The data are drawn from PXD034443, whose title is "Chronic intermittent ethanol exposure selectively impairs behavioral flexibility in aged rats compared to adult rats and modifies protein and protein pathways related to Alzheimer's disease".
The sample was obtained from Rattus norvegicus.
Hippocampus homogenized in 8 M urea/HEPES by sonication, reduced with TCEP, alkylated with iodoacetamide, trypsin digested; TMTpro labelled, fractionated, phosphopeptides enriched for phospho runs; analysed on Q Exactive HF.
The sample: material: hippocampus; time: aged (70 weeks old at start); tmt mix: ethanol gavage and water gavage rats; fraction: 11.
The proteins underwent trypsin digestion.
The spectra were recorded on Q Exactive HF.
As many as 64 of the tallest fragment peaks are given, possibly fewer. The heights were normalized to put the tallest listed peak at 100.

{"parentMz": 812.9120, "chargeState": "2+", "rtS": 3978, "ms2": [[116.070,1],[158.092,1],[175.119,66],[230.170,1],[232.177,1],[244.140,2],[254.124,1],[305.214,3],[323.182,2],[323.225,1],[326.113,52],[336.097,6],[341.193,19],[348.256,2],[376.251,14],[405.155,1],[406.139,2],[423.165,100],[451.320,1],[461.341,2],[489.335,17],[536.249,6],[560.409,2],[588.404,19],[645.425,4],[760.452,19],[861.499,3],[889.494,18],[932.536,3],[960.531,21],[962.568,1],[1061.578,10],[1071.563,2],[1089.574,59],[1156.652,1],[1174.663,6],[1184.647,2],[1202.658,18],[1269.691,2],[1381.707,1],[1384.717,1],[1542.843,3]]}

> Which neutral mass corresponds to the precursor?
1623.809 Da, found by subtracting 1.00728 from the m/z and multiplying the difference by 2.

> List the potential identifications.
[+304.2071]-ALVGDEAELPC[+47.9847]R (0.90)

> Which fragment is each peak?
175.12 y1 | 326.11 y2 | 423.17 y3 | 536.25 y4 | 376.25 b1 | 489.34 b2 | 588.40 b3 | 645.43 b4 | 760.45 b5 | 889.49 b6 | 960.53 b7 | 1089.57 b8 | 1202.66 b9 | 158.09 y1-NH3 | 405.16 y3-H2O | 406.14 y3-NH3 | 1071.56 b8-H2O | 1184.65 b9-H2O | 348.26 a1 | 461.34 a2 | 560.41 a3 | 861.50 a6 | 932.54 a7 | 1061.58 a8 | 1174.66 a9 | 305.21 intact tag

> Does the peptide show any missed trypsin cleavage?
No missed cleavages.

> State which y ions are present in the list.
y1, y2, y3 and y4.